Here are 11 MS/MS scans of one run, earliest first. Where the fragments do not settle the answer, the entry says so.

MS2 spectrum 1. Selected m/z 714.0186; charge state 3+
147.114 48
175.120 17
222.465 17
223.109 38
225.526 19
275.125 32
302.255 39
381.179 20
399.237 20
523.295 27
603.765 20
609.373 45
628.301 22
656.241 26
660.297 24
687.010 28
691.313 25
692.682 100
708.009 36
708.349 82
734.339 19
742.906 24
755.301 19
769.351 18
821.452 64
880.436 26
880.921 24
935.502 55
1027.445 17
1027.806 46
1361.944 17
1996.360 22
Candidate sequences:
1. RIEPIPDNHQK[+57.0215]VC[+57.0215]DM[+15.9949]SK - low, 45%
2. RIEPIPDNH[+57.0215]QKVC[+57.0215]DM[+15.9949]SK - very low, 25%
The site of the modification is ambiguous.
Identified fragments, assuming the first: y1 (147.114), y3 (381.179), y5 (656.241), y6 (755.301), y10^2 (660.297), b3 (399.237), b5 (609.373), b7 (821.452), b8 (935.502), b12^2 (742.906), b14^2 (880.436), y6-64 (691.313), y10-64^2 (628.301), p-64^3 (692.682), p-18^3 (708.009), p-17^3 (708.349)

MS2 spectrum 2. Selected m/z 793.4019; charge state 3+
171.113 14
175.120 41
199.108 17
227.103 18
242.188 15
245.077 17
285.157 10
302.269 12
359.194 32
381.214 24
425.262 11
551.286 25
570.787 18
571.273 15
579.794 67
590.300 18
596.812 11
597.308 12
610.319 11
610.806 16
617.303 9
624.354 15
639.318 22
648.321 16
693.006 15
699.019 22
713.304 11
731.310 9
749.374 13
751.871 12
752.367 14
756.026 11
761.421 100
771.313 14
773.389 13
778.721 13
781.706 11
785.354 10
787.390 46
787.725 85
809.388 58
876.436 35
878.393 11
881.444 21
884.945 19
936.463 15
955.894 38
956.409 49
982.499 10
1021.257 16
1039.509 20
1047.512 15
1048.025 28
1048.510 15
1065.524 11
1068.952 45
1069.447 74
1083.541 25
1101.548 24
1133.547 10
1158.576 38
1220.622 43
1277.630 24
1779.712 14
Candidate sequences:
1. IGNPLDRDTTHGPQN[+0.9840]HQAHLR - high, 95%
Identified fragments: y1 (175.120), y3 (425.262), y5 (624.354), y6 (761.421), y6^2 (381.214), y7 (876.436), y9 (1101.548), y9^2 (551.286), y10 (1158.576), y10^2 (579.794), y11^2 (648.321), y13^2 (749.374), y15^2 (884.945), y18^2 (1047.512), b2 (171.113), b3 (285.157), b6 (610.319), b8 (881.444), b9 (982.499), b10 (1083.541), b11 (1220.622), b11^2 (610.806), b12 (1277.630), b12^2 (639.318), b14^2 (751.871), b15^2 (809.388), y10-17^2 (571.273), b10-18 (1065.524), p-18^3 (787.390), p-17^3 (787.725), b14^2 isotope (752.367)

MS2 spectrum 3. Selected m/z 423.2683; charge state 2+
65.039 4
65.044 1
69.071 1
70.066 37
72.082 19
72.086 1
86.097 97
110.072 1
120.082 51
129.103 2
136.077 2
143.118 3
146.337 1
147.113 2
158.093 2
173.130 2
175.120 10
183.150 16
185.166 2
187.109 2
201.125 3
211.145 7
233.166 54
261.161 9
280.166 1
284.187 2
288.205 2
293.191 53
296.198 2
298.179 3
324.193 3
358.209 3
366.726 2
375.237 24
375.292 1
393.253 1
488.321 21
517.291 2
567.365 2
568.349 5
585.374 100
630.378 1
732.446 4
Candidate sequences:
1. IFPLSLR - very high, 99%
Identified fragments: y1 (175.120), y2 (288.205), y3 (375.237), y4 (488.321), y5 (585.374), y5^2 (293.191), y6 (732.446), y6^2 (366.726), b2 (261.161), y1-17 (158.093), y5-18 (567.365), y5-17 (568.349), y5-18^2 (284.187), a2 (233.166), int. LS-28 (173.130), int. PL-28 (183.150), int. LS (201.125), int. PL (211.145), int. PLS-18 (280.166), int. PLS (298.179), imm. P (70.066), imm. L/I (86.097), imm. F (120.082)

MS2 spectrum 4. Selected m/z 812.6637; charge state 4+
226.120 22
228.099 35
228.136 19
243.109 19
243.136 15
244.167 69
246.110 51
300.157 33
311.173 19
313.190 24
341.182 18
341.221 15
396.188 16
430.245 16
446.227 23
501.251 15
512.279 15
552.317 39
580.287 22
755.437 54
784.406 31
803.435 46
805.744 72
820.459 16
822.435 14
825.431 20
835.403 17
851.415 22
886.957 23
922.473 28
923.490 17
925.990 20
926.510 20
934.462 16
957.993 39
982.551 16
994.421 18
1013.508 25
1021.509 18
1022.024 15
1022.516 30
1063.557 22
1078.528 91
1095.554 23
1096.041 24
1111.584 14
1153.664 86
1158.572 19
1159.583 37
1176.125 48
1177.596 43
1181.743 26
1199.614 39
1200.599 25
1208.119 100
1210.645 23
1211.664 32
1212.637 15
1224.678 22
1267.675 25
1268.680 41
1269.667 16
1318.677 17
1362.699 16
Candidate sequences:
1. SGTIGSSELPGAFQAAGFHLNEHLYNM[+15.9949]IIR isolated at M+1 - high, 90%
Identified fragments: y6 (825.431), y10 (1318.677), y14^2 (886.957), y15^2 (922.473), y16^2 (957.993), y17^2 (1022.024), y18^2 (1095.554), y20^2 (1159.583), y21^2 (1208.119), y21^3 (805.744), b3 (246.110), y16-64^2 (925.990), y17-17^2 (1013.508), y18-64^2 (1063.557), y21-17^2 (1199.614), b3-18 (228.099), b4-18 (341.182), int. PGA (226.120), int. PGAFQ (501.251)

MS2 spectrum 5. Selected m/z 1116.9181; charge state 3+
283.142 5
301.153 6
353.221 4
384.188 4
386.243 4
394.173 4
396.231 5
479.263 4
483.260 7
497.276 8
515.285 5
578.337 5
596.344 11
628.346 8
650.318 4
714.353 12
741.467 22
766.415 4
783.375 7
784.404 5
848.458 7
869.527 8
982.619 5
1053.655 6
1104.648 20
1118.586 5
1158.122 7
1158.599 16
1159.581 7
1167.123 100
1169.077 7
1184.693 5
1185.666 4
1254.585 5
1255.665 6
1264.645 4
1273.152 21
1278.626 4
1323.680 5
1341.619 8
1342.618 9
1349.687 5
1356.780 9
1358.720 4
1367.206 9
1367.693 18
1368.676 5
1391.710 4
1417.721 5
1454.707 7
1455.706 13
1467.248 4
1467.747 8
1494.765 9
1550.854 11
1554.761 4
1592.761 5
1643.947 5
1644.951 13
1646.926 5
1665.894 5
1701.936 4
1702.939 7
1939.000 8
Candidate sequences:
1. GSVGLTVSTPDPPTVC[+57.0215]LDGHTAMALQPGSLVLR isolated at M+2 - very high, 99%
Identified fragments: y7 (741.467), y8 (869.527), y9 (982.619), y10 (1053.655), y11 (1184.693), y13 (1356.780), y15 (1550.854), y16 (1665.894), y18 (1939.000), y21^2 (1118.586), y22^2 (1167.123), y24^2 (1273.152), y25^2 (1323.680), y26^2 (1367.206), y28^2 (1467.248), b4 (301.153), b6 (515.285), y22-18^2 (1158.122), y22-17^2 (1158.599), y24-17^2 (1264.645), b4-18 (283.142), b5-18 (396.231), b6-18 (497.276), b7-18 (596.344), y28^2 isotope (1467.747)

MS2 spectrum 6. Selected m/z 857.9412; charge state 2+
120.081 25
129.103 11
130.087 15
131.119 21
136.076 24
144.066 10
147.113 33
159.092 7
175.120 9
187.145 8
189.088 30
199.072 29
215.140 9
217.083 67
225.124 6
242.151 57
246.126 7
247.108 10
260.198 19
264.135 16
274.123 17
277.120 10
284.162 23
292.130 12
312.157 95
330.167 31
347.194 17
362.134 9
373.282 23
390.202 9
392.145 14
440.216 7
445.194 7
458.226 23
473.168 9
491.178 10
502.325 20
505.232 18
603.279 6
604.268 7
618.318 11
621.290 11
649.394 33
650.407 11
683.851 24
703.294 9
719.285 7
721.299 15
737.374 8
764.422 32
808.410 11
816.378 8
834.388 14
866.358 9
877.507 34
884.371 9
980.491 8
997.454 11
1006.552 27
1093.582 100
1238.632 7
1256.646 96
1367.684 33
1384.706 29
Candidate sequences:
1. DTIQYSELDFELIK isolated at M+1 - very high, 99%
Identified fragments: y1 (147.113), y2 (260.198), y3 (373.282), y4 (502.325), y5 (649.394), y6 (764.422), y7 (877.507), y8 (1006.552), y9 (1093.582), y10 (1256.646), y11 (1384.706), b2 (217.083), b3 (330.167), b4 (458.226), b5 (621.290), y1-18 (129.103), y1-17 (130.087), y10-18 (1238.632), y11-17 (1367.684), y11-18^2 (683.851), b2-18 (199.072), b3-18 (312.157), b4-18 (440.216), b5-18 (603.279), b5-17 (604.268), a2 (189.088), int. TI-28 (187.145), int. TI (215.140), int. IQ (242.151), int. QY-28 (264.135), int. FE (277.120), int. QY (292.130), int. FEL (390.202), int. DFE (392.145), int. SELD (445.194), int. ELDF (505.232), imm. F (120.081), imm. Y (136.076)

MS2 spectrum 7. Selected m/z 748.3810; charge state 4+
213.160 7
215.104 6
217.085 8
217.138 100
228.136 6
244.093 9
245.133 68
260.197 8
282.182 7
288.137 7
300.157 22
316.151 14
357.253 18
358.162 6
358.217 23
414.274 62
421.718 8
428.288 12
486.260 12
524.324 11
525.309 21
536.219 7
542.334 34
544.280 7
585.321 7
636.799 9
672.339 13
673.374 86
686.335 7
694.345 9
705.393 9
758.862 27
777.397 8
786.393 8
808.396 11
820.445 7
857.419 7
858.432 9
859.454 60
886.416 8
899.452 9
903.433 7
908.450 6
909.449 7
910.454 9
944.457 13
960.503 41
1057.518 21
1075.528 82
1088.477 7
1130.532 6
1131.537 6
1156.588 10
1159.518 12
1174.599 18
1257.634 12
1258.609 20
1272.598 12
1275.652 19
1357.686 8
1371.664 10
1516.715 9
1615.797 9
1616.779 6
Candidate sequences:
1. MLLADQGQSWKEEVVTVDTWMQGPLK isolated at M+1 - very high, 99%
Identified fragments: y2 (260.197), y3 (357.253), y4 (414.274), y5 (542.334), y6 (673.374), y7 (859.454), y8 (960.503), y9 (1075.528), y10 (1174.599), y11 (1275.652), b2 (245.133), b3 (358.217), b5 (544.280), b6 (672.339), b8 (857.419), b9 (944.457), b10 (1130.532), b12^2 (694.345), b13 (1516.715), b13^2 (758.862), b14 (1615.797), b14^2 (808.396), b16^2 (908.450), y5-17 (525.309), y7-17^2 (421.718), y9-18 (1057.518), y10-18 (1156.588), y11-18 (1257.634), y12-17 (1357.686), y22-17^2 (1272.598), b16-18^2 (899.452), a2 (217.138), int. VD (215.104), int. DT (217.085), int. DQ (244.093), int. TW (288.137), int. LAD (300.157), int. TVD (316.151), int. EEV (358.162), int. KEEV (486.260), b10 isotope (1131.537)

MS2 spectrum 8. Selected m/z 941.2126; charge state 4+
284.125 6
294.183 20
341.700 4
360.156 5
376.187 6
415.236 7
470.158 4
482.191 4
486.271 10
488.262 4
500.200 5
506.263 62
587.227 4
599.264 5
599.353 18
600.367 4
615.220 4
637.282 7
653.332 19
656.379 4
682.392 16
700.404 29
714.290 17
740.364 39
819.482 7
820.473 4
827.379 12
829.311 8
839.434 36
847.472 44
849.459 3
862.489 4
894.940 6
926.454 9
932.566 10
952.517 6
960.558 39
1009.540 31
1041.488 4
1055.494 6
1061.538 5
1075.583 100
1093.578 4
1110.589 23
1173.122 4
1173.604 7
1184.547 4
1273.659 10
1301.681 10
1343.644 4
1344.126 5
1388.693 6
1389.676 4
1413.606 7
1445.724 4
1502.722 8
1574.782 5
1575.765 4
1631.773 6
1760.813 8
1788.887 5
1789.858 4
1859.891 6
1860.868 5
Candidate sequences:
1. RETVLTFIDPEGSEVDIVEENDYTGIVSFPDFK isolated at M+1 - very high, 99%
Identified fragments: y2 (294.183), y4 (506.263), y5 (653.332), y6 (740.364), y7 (839.434), y8 (952.517), y9 (1009.540), y10 (1110.589), y11 (1273.659), y12 (1388.693), y13 (1502.722), y14 (1631.773), y15 (1760.813), y16 (1859.891), y24^2 (1343.644), b4 (486.271), b5 (599.353), b6 (700.404), b7 (847.472), b8 (960.558), b9 (1075.583), b11 (1301.681), b13 (1445.724), b14 (1574.782), b16 (1788.887), b16^2 (894.940), b6-18 (682.392), b6-18^2 (341.700), b7-18^2 (415.236), a7 (819.482), a8 (932.566), int. PEG (284.125), int. FPD (360.156), int. FID (376.187), int. PEGSE (500.200)

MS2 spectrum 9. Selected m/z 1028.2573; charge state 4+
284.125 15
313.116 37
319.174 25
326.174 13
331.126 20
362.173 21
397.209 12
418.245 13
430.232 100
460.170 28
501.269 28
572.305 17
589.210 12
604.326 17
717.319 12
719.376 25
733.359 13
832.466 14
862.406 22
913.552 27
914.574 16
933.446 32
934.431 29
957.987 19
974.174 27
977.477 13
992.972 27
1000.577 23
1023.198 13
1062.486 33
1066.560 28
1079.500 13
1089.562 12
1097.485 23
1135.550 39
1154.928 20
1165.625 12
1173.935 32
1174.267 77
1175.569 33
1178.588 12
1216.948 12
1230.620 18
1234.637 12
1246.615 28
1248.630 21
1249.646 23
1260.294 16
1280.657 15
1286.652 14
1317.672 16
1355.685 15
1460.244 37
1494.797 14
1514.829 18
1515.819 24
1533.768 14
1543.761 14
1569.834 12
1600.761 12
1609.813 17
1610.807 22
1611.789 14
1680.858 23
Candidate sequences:
1. DSQEEGPVEAFPLHLDLTTNPHGETLDVSFLFAAPGEK isolated at M+2 - very high, 98%
Identified fragments: y4 (430.232), y5 (501.269), y6 (572.305), y7 (719.376), y8 (832.466), y10 (1066.560), y11 (1165.625), y12 (1280.657), y14 (1494.797), y16 (1680.858), y18^2 (957.987), y24^2 (1286.652), y27^2 (1460.244), y28^2 (1533.768), y30^3 (1089.562), y32^3 (1154.928), y33^3 (1173.935), y34^3 (1216.948), b3 (331.126), b4 (460.170), b5 (589.210), b3-18 (313.116), int. EGP (284.125), int. PVE (326.174), int. PVEA (397.209), y33^3 isotope (1174.267)

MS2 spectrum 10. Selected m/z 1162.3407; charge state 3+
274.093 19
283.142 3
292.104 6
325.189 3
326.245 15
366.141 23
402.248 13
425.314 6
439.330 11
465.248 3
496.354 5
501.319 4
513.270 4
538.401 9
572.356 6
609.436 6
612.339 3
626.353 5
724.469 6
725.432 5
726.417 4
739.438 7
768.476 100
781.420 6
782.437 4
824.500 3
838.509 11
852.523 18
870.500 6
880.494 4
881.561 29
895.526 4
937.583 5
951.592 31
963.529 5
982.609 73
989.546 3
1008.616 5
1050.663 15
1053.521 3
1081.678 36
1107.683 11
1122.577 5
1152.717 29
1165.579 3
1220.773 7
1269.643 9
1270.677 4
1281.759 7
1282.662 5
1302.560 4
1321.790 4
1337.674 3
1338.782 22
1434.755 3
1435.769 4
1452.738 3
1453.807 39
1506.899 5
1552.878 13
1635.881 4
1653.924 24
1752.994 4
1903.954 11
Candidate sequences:
1. LLVIVADQVVGLTQGPQVTVDGEAVTLPVAVGAVR isolated at M+1 - very high, 99%
Identified fragments: y4 (402.248), y5 (501.319), y6 (572.356), y8 (768.476), y9 (881.561), y10 (982.609), y11 (1081.678), y12 (1152.717), y13 (1281.759), y14 (1338.782), y15 (1453.807), y16 (1552.878), y17 (1653.924), y18 (1752.994), b3 (326.245), b4 (439.330), b5 (538.401), b6 (609.436), b7 (724.469), b8 (852.523), b9 (951.592), b10 (1050.663), b11 (1107.683), b12 (1220.773), b15 (1506.899), int. QGP (283.142), int. PQV (325.189), int. LVIV (425.314)

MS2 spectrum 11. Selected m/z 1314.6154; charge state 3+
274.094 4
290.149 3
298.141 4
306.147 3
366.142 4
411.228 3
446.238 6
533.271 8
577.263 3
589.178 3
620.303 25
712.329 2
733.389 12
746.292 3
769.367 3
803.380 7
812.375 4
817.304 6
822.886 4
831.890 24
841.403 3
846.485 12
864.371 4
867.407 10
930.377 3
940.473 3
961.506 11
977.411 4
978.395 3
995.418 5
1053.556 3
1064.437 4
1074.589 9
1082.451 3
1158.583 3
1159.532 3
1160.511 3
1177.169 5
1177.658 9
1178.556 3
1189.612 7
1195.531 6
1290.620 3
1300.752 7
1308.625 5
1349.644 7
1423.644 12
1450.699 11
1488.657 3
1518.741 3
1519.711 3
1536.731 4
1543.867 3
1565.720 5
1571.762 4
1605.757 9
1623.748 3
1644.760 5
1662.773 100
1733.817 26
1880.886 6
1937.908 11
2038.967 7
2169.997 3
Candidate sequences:
1. YLGNEDATMSILDISM[+15.9949]MTGFAPDTC[+57.0215]DLDLLSSGVDR isolated at M+2 - low, 55%
2. YLGNEDATMSILDISMM[+15.9949]TGFAPDTC[+57.0215]DLDLLSSGVDR isolated at M+2 - very low, 30%
The site of the modification is ambiguous.
Identified fragments, assuming the first: y2 (290.149), y4 (446.238), y5 (533.271), y6 (620.303), y7 (733.389), y8 (846.485), y9 (961.506), y10 (1074.589), y11 (1189.612), y12 (1349.644), y13 (1450.699), y14 (1565.720), y15 (1662.773), y15^2 (831.890), y16 (1733.817), y16^2 (867.407), y17 (1880.886), y18 (1937.908), y19 (2038.967), y20 (2169.997), b5 (577.263), b8 (864.371), b9 (995.418), b10 (1082.451), b11 (1195.531), b12 (1308.625), b13 (1423.644), b14 (1536.731), b15 (1623.748), y15-18 (1644.760), y15-18^2 (822.886), b7-17 (746.292), b9-18 (977.411), b9-17 (978.395), b10-18 (1064.437), b12-18 (1290.620), b14-18 (1518.741), b14-17 (1519.711), b15-18 (1605.757), int. TGF (306.147)

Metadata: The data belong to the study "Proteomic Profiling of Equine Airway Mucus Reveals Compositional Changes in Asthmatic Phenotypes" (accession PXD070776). Source species: Equus caballus. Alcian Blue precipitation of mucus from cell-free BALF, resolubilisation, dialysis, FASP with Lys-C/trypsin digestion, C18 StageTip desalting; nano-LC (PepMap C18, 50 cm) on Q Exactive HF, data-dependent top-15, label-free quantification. Sample details: material: airway mucus from bronchoalveolar lavage fluid; extract: Alcian Blue precipitated mucus pellet, FASP tryptic digest. Cleavage enzyme: trypsin. Instrument and fragmentation method: Q Exactive HF, HCD.